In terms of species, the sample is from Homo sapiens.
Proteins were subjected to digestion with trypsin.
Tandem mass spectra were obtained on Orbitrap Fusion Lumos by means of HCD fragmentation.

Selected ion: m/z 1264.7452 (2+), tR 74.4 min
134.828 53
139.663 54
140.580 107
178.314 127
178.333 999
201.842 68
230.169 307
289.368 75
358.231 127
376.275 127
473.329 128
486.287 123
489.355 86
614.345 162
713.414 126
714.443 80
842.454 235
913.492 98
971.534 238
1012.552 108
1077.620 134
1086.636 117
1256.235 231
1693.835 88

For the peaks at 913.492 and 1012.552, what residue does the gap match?
Subtraction gives 99.060, which matches the residue mass of valine (V) (99.068).

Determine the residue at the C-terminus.
It is lysine (K).

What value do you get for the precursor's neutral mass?
(m/z − 1.00728) × 2 = 2527.476 Da.

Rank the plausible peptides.
(tmt)-QQQVEAVELEAK(tmt)EVLK(tmt)
Estimated probability: 99%

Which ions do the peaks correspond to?
230.169 (intact tag); 358.231 (b1); 376.275 (y1); 486.287 (b2); 489.355 (y2); 614.345 (b3); 713.414 (b4); 842.454 (b5); 913.492 (b6); 1012.552 (b7); 1077.620 (y15-NH3++); 1256.235 (p-NH3++)

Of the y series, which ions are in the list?
y1 and y2.

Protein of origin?
Kinectin (KTN1, Q86UP2), residues 1062 to 1077.